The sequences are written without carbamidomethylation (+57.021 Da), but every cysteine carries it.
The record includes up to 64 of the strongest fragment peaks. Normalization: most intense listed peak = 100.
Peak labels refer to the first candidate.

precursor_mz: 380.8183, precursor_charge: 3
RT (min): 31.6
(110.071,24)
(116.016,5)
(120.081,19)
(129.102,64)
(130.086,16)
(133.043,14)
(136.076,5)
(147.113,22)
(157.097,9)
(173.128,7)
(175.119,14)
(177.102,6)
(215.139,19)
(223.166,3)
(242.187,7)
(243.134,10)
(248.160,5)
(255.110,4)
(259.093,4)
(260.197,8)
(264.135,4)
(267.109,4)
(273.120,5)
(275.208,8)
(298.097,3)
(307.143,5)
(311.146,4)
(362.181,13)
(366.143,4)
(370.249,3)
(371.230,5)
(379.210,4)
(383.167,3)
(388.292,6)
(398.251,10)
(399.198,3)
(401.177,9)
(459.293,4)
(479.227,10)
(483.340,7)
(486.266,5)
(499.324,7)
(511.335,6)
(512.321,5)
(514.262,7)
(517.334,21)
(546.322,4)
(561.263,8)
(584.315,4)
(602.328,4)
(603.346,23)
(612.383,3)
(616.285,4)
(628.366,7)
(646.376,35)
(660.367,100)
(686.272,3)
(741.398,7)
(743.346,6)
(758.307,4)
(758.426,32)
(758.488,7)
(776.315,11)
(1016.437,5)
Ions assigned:
y(1) 147.113
y(2) 307.143
y(4) 479.227
y(5) 616.285
y(6) 776.315
y(1)-H2O 129.102
y(1)-NH3 130.086
y(6)-H2O 758.307
a(1) 133.043
imm(H) 110.071
imm(F) 120.081
Interpretation: CGFCHTACK
Est. probability: 99%
Chemical formula: C45H69N15O14S3
Calculated mass: 1139.4311 Da
Error: +1.8 ppm
Backbone bonds with an ion: 5 of 8
Order not shown by the fragments: C1-F3, T6-A7

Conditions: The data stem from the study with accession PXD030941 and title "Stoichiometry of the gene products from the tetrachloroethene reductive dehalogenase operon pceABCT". Protease for the digest: trypsin. MS instrument: Orbitrap Exploris 480.